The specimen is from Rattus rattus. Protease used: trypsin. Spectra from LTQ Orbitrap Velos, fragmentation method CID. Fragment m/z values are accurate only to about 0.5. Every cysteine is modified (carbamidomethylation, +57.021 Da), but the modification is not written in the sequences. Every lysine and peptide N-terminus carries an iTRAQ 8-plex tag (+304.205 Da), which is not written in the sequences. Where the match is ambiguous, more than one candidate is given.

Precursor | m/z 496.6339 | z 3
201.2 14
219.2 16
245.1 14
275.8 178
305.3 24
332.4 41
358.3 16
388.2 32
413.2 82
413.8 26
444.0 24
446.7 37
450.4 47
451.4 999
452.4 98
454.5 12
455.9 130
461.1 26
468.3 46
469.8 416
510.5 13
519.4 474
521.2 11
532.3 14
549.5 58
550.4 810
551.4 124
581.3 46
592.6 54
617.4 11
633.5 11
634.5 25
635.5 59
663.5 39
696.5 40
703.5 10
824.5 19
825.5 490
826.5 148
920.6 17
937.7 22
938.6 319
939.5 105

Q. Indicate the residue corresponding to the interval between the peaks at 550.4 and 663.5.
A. Peak-to-peak difference 113.1; matches leucine or isoleucine (L/I), residue mass 113.1.

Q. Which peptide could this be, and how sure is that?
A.
  YLDEIVK: 0.99

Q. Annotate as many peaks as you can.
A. 451.4 is y1; 550.4 is y2; 825.5 is b4; 519.4 is b6++; 469.8 is b5++; 938.6 is b5; 275.8 is y2++; 826.5 is b4 isotope; 551.4 is y2 isotope; 939.5 is b5 isotope; 452.4 is y1 isotope; 413.2 is b4++; 468.3 is b1; 581.3 is b2; 332.4 is y3++; 696.5 is b3; 663.5 is y3

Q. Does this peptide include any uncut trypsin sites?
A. None.

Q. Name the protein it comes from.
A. Nucleoprotein TPR (Tpr, F1MA98, Rattus norvegicus), residues 422 to 428.

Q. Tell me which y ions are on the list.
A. y1, y2 and y3.